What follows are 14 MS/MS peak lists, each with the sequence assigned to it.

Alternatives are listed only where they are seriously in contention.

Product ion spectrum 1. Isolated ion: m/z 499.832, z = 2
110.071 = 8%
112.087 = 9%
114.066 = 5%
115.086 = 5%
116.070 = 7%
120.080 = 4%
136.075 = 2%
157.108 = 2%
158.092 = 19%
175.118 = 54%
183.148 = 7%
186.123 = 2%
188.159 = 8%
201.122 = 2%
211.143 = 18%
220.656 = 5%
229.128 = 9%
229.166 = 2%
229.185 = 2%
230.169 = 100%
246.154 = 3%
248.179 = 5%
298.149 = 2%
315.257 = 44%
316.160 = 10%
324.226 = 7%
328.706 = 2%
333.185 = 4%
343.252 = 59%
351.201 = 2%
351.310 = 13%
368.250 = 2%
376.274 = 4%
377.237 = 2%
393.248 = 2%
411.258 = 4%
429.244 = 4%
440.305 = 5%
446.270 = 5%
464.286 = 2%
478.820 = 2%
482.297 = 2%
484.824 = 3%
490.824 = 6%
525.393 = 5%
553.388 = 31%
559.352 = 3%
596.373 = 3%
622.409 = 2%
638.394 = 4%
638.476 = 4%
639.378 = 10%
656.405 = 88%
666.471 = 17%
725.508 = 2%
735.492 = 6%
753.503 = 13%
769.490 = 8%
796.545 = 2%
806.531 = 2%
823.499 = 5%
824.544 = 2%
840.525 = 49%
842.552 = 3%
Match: (+229.16)-LPLLSAR, confident, 99%
Mods: a TMT 6/10/11-plex tag on the N-terminus; Precursor neutral mass: 997.649 Da; Residues the ladder does not order: none
Labelled peaks:
ion	m/z
cleaved tag	230.17
y6	656.41
b1	343.25
y1	175.12
a1	315.26
b3	553.39
y1-NH3	158.09
internal PL	211.14
b4	666.47
b5	753.50
y3-NH3	316.16
y6-NH3	639.38
y2-NH3	229.13
imm(R-NH3)	112.09
internal PL-CO	183.15
internal PLL	324.23
b5-H2O	735.49
p-H2O++	490.82
y4	446.27
b2	440.31
a3	525.39
internal PLLS	411.26
y3	333.19
y4-NH3	429.24
a4	638.48
y6-H2O	638.39
y2	246.15
y5	559.35
a6	796.55
y6++	328.71
internal PLLSA	482.30
b6	824.54
internal LS	201.12
y1-H2O	157.11
b6-H2O	806.53
a5	725.51

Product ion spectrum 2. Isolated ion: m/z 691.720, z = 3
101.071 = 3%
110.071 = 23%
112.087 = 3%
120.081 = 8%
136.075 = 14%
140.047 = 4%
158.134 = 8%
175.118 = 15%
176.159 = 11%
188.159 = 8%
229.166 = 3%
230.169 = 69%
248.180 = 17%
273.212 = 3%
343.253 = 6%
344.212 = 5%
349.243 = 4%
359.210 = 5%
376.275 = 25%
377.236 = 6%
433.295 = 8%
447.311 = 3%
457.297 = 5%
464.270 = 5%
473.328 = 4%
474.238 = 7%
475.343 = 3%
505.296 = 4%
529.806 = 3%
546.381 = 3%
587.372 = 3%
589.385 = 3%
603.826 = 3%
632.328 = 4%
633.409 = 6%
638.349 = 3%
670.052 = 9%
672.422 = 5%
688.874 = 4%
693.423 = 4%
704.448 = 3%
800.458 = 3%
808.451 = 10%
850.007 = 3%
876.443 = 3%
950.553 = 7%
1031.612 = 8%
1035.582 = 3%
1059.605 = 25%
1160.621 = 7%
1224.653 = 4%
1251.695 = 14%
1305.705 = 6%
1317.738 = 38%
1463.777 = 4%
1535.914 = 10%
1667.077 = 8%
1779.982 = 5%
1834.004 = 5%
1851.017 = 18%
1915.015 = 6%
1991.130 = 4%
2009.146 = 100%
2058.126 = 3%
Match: (+229.16)-EDLK(+229.16)DM(+15.99)YASLGK(+229.16), confident, 99%
Mods: a TMT 6/10/11-plex tag on the N-terminus, a TMT 6/10/11-plex tag on K4, oxidation on M6 and a TMT 6/10/11-plex tag on K12; Precursor neutral mass: 2072.138 Da; Residues the ladder does not order: L3-D5
Labelled peaks:
ion	m/z
cleaved tag	230.17
b5	1059.61
y1	376.28
imm(Y)	136.08
y10-CH4SO	1535.91
y2	433.30
a5	1031.61
b2	474.24
y7-CH4SO	950.55
y4	633.41
b7-CH4SO	1305.71
b1	359.21
y5-NH3++	344.21
b9-CH4SO	1463.78
y5	704.45
y10++	800.46
b6++	603.83
y3	546.38

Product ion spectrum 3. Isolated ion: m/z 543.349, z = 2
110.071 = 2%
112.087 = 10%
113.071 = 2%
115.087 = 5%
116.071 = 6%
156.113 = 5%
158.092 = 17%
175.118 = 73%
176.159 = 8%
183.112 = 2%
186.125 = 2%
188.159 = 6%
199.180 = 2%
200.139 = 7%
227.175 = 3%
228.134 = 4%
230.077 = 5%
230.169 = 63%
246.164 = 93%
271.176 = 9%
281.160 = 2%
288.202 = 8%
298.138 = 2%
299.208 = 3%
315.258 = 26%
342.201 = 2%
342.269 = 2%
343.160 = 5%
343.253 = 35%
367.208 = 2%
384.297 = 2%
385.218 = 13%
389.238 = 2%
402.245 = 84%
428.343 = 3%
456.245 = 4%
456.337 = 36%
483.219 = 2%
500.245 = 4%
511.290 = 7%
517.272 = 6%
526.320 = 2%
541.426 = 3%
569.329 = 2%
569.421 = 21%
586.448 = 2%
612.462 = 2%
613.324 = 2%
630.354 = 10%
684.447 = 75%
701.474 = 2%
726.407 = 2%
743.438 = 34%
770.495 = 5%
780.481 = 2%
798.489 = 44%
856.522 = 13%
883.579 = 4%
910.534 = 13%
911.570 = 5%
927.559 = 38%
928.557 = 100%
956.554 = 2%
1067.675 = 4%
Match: (+229.16)-ILLDNLR, confident, 99%
Mods: a TMT 6/10/11-plex tag on the N-terminus; Precursor neutral mass: 1084.683 Da; Residues the ladder does not order: none
Labelled peaks:
ion	m/z
y3	402.25
b4	684.45
y1	175.12
cleaved tag	230.17
b5	798.49
b2	456.34
b1	343.25
y6	743.44
a1	315.26
b3	569.42
y1-NH3	158.09
y3-NH3	385.22
imm(R-NH3)	112.09
y5	630.35
y2-NH3	271.18
y2	288.20
internal NL-CO	200.14
y4	517.27
internal DN	230.08
a5	770.50
internal LDN	343.16
b6	911.57
internal NL	228.13
a6	883.58
y4-NH3	500.25
internal LLDN	456.25
a2	428.34
internal LL	227.18
a3	541.43
y6-NH3	726.41
internal LLD	342.20
b5-H2O	780.48
internal LL-CO	199.18
y5-NH3	613.32

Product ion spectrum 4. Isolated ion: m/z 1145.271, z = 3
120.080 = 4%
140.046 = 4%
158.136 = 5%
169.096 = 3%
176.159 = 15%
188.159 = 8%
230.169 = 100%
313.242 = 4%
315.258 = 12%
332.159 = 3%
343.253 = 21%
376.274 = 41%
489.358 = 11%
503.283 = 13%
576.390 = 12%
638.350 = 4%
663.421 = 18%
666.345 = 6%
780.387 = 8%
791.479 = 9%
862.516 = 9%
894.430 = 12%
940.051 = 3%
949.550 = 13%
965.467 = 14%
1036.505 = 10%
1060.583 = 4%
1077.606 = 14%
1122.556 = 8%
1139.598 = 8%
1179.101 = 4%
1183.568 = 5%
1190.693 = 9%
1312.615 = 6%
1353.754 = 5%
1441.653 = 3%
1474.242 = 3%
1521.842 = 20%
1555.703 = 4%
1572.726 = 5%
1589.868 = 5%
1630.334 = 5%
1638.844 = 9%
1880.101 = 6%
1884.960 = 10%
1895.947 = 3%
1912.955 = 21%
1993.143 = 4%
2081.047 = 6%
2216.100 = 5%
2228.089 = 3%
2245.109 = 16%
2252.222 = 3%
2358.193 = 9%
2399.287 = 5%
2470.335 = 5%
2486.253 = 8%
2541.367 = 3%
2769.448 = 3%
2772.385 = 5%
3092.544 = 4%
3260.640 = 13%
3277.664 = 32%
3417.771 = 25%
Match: (+229.16)-LC(+57.02)YNNAAFEENK(+229.16)PAYIQSAQSSIK(+229.16), confident, 99%
Mods: a TMT 6/10/11-plex tag on the N-terminus, carbamidomethylation on C2, a TMT 6/10/11-plex tag on K12 and a TMT 6/10/11-plex tag on K24; Protein match: glutathione transferase (NEMVEDRAFT_v1g184426, A7S183); Precursor neutral mass: 3432.791 Da; Residues the ladder does not order: P13-A14
Labelled peaks:
ion	m/z
cleaved tag	230.17
y1	376.27
b12	1912.96
b1	343.25
y12	1521.84
y4	663.42
y8	1077.61
b6	965.47
y7	949.55
b2	503.28
b5	894.43
a1	315.26
y3	576.39
y2	489.36
b7	1036.51
a12	1884.96
y9	1190.69
y6	862.52
y5	791.48
b4	780.39
p-NH3+++	1139.60
b15++	1122.56
b3	666.35
b9	1312.62
b14	2081.05
b8	1183.57
y10	1353.75
imm(F)	120.08
b11	1555.70
b16++	1179.10
a3	638.35
y14	1993.14
y8-NH3	1060.58
internal PAY	332.16
b10	1441.65
internal PA	169.10
y13++	940.05

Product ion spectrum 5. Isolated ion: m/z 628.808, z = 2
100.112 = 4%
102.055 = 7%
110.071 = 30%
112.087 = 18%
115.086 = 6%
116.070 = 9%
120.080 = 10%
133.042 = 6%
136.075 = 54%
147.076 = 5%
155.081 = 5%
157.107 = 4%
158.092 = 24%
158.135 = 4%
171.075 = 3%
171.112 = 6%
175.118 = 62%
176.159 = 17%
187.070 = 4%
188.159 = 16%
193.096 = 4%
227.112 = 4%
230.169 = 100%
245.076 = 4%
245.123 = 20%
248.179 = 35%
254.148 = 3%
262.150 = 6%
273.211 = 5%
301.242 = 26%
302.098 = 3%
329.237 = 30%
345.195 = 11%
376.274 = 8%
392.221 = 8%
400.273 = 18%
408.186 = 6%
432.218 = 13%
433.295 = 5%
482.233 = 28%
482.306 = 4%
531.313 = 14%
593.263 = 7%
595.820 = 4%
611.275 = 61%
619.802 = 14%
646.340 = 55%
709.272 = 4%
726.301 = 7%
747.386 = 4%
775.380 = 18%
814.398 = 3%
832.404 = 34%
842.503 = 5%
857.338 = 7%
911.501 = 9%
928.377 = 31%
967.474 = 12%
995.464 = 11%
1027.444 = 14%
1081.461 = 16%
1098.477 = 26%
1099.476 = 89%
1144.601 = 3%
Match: (+229.16)-VAMDEGYSR, confident, 99%
Mods: a TMT 6/10/11-plex tag on the N-terminus; Protein match: Cytoplasmic tRNA 2-thiolation protein 2 (NEMVEDRAFT_v1g229188, A7S1L5); Precursor neutral mass: 1255.601 Da; Residues the ladder does not order: none
Labelled peaks:
ion	m/z
cleaved tag	230.17
y1	175.12
y5	611.28
b4	646.34
imm(Y)	136.08
b6	832.40
y8	928.38
b1	329.24
y4	482.23
a1	301.24
y1-NH3	158.09
y2-NH3	245.12
imm(R-NH3)	112.09
b5	775.38
b2	400.27
b3	531.31
p-H2O++	619.80
a7	967.47
b7	995.46
imm(E)	102.06
y7	857.34
y6	726.30
y5-H2O	593.26
y2	262.15
y3-NH3	408.19
a5	747.39
internal EG	187.07
internal DE	245.08
y6-NH3	709.27
y1-H2O	157.11
internal DEG	302.10
b6-H2O	814.40

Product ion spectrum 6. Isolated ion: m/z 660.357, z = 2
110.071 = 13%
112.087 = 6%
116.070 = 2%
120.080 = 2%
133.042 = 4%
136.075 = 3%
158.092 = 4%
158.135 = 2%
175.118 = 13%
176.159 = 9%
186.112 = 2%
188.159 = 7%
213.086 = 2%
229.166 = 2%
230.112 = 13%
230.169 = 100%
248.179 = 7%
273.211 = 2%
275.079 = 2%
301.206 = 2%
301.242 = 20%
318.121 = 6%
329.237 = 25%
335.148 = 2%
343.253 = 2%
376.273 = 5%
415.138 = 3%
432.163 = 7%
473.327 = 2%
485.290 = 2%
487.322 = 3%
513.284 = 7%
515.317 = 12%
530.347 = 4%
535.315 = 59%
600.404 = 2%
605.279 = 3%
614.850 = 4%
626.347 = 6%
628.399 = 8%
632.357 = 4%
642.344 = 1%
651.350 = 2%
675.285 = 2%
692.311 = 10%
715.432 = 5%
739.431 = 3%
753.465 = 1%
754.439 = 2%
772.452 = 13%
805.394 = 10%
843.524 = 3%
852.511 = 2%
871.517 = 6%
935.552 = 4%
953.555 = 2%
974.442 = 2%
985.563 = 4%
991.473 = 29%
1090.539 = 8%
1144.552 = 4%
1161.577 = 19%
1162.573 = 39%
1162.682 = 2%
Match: (+229.16)-VWLSGVNC(+57.02)R, confident, 99%
Mods: a TMT 6/10/11-plex tag on the N-terminus and carbamidomethylation on C8; Protein match: SRCR domain-containing protein (NEMVEDRAFT_v1g94840, A7RVH2); Precursor neutral mass: 1318.699 Da; Residues the ladder does not order: none
Labelled peaks:
ion	m/z
cleaved tag	230.17
y8	991.47
b1	329.24
a1	301.24
y1	175.12
b5	772.45
b2	515.32
y7	805.39
y6	692.31
b3	628.40
y3-NH3	432.16
b6	871.52
y2-NH3	318.12
imm(R-NH3)	112.09
b4	715.43
y1-NH3	158.09
b7	985.56
imm(C(cam))	133.04
a6	843.52
y5	605.28
a2	487.32
y8-NH3	974.44
y2	335.15
a3	600.40
p-H2O++	651.35
b5-H2O	754.44
y6-NH3	675.29

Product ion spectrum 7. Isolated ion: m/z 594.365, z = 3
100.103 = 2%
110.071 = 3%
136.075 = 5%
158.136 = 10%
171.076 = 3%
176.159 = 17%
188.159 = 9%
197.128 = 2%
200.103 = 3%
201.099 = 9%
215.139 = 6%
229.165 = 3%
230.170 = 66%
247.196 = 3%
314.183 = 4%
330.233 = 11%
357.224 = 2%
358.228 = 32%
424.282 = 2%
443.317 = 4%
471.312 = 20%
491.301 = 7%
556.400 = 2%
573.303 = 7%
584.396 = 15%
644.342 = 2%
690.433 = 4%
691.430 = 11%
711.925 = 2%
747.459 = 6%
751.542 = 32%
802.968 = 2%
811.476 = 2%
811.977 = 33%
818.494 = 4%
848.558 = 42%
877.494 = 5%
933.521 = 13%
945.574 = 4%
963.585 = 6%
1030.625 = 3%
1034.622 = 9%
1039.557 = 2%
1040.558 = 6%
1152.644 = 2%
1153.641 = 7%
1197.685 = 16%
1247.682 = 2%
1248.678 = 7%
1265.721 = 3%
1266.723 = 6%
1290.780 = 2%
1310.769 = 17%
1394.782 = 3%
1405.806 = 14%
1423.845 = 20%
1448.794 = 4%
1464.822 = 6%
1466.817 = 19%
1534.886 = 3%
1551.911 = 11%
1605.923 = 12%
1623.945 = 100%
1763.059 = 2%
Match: (+229.16)-QILYADK(+229.16)DK(+229.16), confident, 99%
Mods: a TMT 6/10/11-plex tag on the N-terminus, a TMT 6/10/11-plex tag on K7 and a TMT 6/10/11-plex tag on K9; Protein match: Gamma-sarcoglycan (NEMVEDRAFT_v1g246044, A7SLK0); Precursor neutral mass: 1780.073 Da; Residues the ladder does not order: none
Labelled peaks:
ion	m/z
cleaved tag	230.17
y3	848.56
b1	358.23
y8	1423.85
b2	471.31
y7	1310.77
y6	1197.69
b3	584.40
b8	1405.81
b6	933.52
a1	330.23
y5	1034.62
y2	491.30
b4	747.46
y4	963.59
imm(Y)	136.08
a2	443.32
y4-H2O	945.57
b5	818.49
b7	1290.78
a3	556.40

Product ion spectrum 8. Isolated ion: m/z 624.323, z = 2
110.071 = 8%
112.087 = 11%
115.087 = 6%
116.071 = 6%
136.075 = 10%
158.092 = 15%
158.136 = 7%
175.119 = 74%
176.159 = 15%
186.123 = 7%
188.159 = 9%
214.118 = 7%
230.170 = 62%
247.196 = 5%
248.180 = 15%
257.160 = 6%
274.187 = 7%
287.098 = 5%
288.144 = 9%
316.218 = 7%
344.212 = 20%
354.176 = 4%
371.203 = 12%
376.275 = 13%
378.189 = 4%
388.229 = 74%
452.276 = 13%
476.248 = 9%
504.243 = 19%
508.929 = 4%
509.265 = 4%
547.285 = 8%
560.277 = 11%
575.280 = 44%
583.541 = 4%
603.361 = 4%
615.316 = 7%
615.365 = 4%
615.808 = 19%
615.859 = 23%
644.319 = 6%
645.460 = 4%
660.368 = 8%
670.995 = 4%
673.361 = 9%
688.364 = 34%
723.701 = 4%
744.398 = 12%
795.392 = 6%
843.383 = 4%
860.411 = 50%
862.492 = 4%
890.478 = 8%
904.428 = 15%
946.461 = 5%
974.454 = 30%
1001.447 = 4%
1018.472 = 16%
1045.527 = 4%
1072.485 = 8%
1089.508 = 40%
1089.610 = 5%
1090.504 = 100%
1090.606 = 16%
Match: (+229.16)-NC(+57.02)AIGDNVR, confident, 99%
Mods: a TMT 6/10/11-plex tag on the N-terminus and carbamidomethylation on C2; Protein match: W2 domain-containing protein (NEMVEDRAFT_v1g247758, A7SW78); Precursor neutral mass: 1246.631 Da; Residues the ladder does not order: G5-D6
Labelled peaks:
ion	m/z
y1	175.12
y3	388.23
cleaved tag	230.17
b6	860.41
b3	575.28
b4	688.36
b7	974.45
b1	344.21
p-NH3++	615.81
b2	504.24
y8	904.43
y1-NH3	158.09
y7	744.40
y3-NH3	371.20
imm(R-NH3)	112.09
y5	560.28
a2	476.25
y6	673.36
a3	547.29
a4	660.37
p-H2O++	615.32
y2	274.19
a1	316.22
internal NV-CO	186.12
internal NV	214.12
y2-NH3	257.16
a7	946.46
internal GDN	287.10
b6-NH3	843.38

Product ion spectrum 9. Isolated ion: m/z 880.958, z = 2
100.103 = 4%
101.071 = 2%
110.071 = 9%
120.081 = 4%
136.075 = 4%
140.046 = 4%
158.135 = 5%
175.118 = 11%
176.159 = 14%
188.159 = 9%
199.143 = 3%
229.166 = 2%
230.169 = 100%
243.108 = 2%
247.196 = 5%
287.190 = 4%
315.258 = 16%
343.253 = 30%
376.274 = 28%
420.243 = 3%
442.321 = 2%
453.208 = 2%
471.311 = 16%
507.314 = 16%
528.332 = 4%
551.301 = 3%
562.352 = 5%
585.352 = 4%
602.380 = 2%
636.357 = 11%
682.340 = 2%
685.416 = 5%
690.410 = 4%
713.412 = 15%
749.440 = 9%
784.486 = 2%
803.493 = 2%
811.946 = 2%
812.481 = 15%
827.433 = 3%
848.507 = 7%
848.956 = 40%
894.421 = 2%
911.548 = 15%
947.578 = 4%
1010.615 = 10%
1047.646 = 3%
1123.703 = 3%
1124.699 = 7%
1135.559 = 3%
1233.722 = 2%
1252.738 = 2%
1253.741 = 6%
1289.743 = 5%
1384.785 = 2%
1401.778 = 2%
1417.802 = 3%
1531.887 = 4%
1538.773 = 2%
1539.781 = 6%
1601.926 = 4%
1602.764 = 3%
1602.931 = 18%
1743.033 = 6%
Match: (+229.16)-GYTMM(+15.99)ELGAWK(+229.16), probable, 90%
Mods: a TMT 6/10/11-plex tag on the N-terminus, oxidation on M5 and a TMT 6/10/11-plex tag on K11; Protein match: Prolyl 4-hydroxylase alpha subunit Fe(2+) 2OG dioxygenase domain-containing protein (NEMVEDRAFT_v1g240746, A7RUA0); Precursor neutral mass: 1759.901 Da; Residues the ladder does not order: Y2-T3, M5-E6, G8-A9
Labelled peaks:
ion	m/z
cleaved tag	230.17
p-CH4SO++	848.96
y1	376.27
y2	562.35
y4	690.41
imm(Y)	136.08
b1	287.19
b3	551.30
b9-CH4SO	1135.56
y5	803.49
b6-CH4SO	894.42
b4	682.34

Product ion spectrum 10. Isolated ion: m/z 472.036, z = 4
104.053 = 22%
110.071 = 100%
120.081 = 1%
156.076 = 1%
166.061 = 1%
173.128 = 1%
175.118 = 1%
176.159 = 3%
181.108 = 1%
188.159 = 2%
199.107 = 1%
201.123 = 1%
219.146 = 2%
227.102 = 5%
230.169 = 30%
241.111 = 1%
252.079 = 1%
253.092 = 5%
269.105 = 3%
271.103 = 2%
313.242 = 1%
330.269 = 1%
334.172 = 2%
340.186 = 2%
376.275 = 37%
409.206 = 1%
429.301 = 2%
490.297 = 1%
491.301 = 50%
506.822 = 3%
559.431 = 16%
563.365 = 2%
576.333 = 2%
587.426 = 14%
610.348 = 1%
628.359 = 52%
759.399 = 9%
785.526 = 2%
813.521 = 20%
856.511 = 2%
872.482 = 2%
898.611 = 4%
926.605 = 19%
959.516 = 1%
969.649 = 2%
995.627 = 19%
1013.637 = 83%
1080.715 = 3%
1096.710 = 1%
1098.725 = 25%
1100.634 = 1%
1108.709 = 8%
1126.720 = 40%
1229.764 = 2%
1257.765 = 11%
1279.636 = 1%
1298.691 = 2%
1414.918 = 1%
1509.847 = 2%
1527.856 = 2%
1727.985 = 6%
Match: (+229.16)-K(+229.16)PELSLMHDK(+229.16), confident, 99%
Mods: a TMT 6/10/11-plex tag on the N-terminus, a TMT 6/10/11-plex tag on K1 and a TMT 6/10/11-plex tag on K10; Protein match: C2 domain-containing protein (NEMVEDRAFT_v1g98802, A7RZG6); Precursor neutral mass: 1884.115 Da; Residues the ladder does not order: P2-E3
Labelled peaks:
ion	m/z
imm(H)	110.07
b5	1013.64
y3	628.36
y2	491.30
b6	1126.72
y1	376.28
cleaved tag	230.17
a6	1098.73
imm(M)	104.05
b3	813.52
b5-H2O	995.63
b4	926.61
a1	559.43
b1	587.43
b7	1257.77
y4	759.40
b6-H2O	1108.71
internal HD	253.09
internal PE	227.10
a4	898.61
internal MH	269.11
a3	785.53
a7	1229.76
y9	1298.69
b9	1509.85
internal PEL	340.19
y5	872.48
internal PE-CO	199.11
internal MH-CO	241.11
y3-H2O	610.35
y6	959.52
internal LS-CO	173.13
internal LS	201.12

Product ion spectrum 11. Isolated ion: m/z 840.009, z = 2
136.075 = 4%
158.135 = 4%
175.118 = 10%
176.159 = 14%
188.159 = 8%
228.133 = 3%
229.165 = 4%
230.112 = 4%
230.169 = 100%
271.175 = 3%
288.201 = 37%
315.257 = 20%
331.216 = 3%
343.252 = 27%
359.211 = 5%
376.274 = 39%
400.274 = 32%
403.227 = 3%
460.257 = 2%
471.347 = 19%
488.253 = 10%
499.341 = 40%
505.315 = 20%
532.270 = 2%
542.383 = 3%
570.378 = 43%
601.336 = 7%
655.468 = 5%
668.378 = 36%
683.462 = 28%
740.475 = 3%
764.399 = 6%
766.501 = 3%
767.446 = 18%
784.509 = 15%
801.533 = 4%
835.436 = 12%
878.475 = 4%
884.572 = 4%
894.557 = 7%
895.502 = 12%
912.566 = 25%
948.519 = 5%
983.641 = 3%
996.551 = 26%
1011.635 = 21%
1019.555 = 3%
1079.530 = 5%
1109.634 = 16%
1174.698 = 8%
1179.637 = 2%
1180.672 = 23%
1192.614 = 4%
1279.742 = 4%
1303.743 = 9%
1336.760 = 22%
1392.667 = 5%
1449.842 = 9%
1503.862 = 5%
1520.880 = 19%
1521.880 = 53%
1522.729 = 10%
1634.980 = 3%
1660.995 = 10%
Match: (+229.16)-LGVALTQVYEK(+229.16), confident, 99%
Mods: a TMT 6/10/11-plex tag on the N-terminus and a TMT 6/10/11-plex tag on K11; Protein match: K Homology domain-containing protein (NEMVEDRAFT_v1g211503, A7SFJ6); Precursor neutral mass: 1678.003 Da; Residues the ladder does not order: none
Labelled peaks:
ion	m/z
cleaved tag	230.17
b4	570.38
b3	499.34
y1	376.27
y3	668.38
b2	400.27
b5	683.46
b1	343.25
y6	996.55
b7	912.57
y8	1180.67
y10	1336.76
b8	1011.64
a1	315.26
y2	505.32
a3	471.35
y4	767.45
y7	1109.63
b6	784.51
y5	895.50
b10	1303.74
b9	1174.70
b7-H2O	894.56
a5	655.47
y5-NH3	878.48
y9	1279.74
a7	884.57
internal TQ	230.11
imm(Y)	136.08
a4	542.38
a8	983.64
b6-H2O	766.50
internal QV	228.13

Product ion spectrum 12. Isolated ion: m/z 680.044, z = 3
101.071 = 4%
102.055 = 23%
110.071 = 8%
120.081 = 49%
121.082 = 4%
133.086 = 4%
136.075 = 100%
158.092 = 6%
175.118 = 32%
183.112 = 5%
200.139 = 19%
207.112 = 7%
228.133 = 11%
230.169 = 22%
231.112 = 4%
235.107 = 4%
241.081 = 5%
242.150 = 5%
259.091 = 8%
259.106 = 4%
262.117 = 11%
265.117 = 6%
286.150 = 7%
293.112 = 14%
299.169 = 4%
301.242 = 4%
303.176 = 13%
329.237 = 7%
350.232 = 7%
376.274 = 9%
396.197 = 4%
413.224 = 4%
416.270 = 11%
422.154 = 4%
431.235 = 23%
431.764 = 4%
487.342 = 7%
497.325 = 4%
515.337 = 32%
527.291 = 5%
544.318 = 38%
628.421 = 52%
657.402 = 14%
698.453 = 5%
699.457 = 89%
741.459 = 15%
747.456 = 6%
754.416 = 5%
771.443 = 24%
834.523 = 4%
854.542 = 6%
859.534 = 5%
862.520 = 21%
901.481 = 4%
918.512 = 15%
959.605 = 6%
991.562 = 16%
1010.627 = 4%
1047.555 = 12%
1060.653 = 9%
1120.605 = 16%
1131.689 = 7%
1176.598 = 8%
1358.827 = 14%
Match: (+229.16)-VSVLAYEEFNILQQR, confident, 99%
Mods: a TMT 6/10/11-plex tag on the N-terminus; Protein match: Uncharacterized protein (NEMVEDRAFT_v1g238216, A7RH34); Precursor neutral mass: 2037.110 Da; Residues the ladder does not order: none
Labelled peaks:
ion	m/z
imm(Y)	136.08
b5	699.46
b4	628.42
imm(F)	120.08
y4	544.32
b3	515.34
y1	175.12
y6	771.44
y3	431.24
imm(E)	102.06
cleaved tag	230.17
b6	862.52
internal NI-CO	200.14
b8	1120.61
b7	991.56
y7	918.51
y5	657.40
internal YE	293.11
y2	303.18
y8	1047.56
internal FN	262.12
internal NI	228.13
b2	416.27
internal EE	259.09
y9	1176.60
a3	487.34
y2-NH3	286.15
internal AY-CO	207.11
b1	329.24
y1-NH3	158.09
internal YE-CO	265.12
internal LQ	242.15
y4-NH3	527.29
internal EE-H2O	241.08
y6-NH3	754.42
b3-H2O	497.33
a1	301.24
a6	834.52
y7-NH3	901.48
internal YEE	422.15
y3-H2O	413.22
imm(Q)	101.07
internal AY	235.11

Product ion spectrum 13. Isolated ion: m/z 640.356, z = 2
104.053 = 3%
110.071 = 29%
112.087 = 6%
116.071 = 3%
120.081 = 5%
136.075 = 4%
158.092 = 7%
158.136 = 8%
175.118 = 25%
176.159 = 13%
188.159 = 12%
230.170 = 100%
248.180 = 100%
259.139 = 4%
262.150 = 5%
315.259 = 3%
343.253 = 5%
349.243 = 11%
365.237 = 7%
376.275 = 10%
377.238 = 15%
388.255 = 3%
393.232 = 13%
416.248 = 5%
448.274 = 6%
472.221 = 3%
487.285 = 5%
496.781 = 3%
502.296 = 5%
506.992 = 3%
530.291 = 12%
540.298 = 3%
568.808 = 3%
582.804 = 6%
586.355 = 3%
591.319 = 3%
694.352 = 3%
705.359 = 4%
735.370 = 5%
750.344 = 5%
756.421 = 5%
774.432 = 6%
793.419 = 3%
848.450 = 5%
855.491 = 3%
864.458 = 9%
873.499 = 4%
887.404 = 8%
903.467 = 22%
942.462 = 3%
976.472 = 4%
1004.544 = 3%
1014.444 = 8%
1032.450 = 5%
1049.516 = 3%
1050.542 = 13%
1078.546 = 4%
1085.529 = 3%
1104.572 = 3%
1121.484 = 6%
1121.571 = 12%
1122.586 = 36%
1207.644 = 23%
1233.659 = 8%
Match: (+229.16)-WAVSTVMTR, probable, 90%
Mods: a TMT 6/10/11-plex tag on the N-terminus; Protein match: protein-histidine N-methyltransferase (NEMVEDRAFT_v1g105099, A7S586); Precursor neutral mass: 1278.697 Da; Residues the ladder does not order: S4-T5
Labelled peaks:
ion	m/z
cleaved tag	230.17
y1	175.12
y8	864.46
y1-NH3	158.09
imm(R-NH3)	112.09
b5	774.43
b1	416.25
b2	487.29
b5-H2O	756.42
b6	873.50
y2-NH3	259.14
a1	388.26
y6	694.35
b7	1004.54
y7	793.42
imm(M)	104.05
b6-H2O	855.49
b3	586.36

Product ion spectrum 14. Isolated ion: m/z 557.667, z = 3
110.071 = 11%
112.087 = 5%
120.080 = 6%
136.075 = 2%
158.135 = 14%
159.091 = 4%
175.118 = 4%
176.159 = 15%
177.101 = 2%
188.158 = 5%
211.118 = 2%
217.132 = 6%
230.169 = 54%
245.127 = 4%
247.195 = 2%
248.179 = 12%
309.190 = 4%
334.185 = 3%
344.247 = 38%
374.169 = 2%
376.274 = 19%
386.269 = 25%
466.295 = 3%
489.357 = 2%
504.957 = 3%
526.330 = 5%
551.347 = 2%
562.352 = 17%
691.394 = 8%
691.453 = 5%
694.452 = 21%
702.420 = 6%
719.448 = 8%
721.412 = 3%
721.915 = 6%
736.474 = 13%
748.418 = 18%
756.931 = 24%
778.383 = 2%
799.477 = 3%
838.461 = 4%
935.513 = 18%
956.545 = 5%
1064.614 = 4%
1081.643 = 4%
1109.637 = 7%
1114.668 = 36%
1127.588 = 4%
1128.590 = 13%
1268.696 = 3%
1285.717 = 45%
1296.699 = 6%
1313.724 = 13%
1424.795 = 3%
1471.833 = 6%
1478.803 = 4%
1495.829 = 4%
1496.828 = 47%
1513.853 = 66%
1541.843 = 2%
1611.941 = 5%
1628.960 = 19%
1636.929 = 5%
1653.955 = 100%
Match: (+229.16)-RPPRPFEWK(+229.16), confident, 99%
Mods: a TMT 6/10/11-plex tag on the N-terminus and a TMT 6/10/11-plex tag on K9; Protein match: Uncharacterized protein (NEMVEDRAFT_v1g243450, A7S7W7); Precursor neutral mass: 1669.979 Da; Residues the ladder does not order: P2-R4
Labelled peaks:
ion	m/z
cleaved tag	230.17
y8	1285.72
b1	386.27
y1	376.27
y5	935.51
y2	562.35
b4	736.47
b4-NH3	719.45
y3	691.39
b7	1109.64
imm(F)	120.08
imm(R-NH3)	112.09
y4	838.46
imm(W)	159.09
a7	1081.64
b2-NH3	466.30
y8-NH3	1268.70
internal PFE	374.17

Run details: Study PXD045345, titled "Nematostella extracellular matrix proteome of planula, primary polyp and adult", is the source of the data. Organism(s): Nematostella vectensis. Digestion protease: trypsin. The instrument was Q Exactive.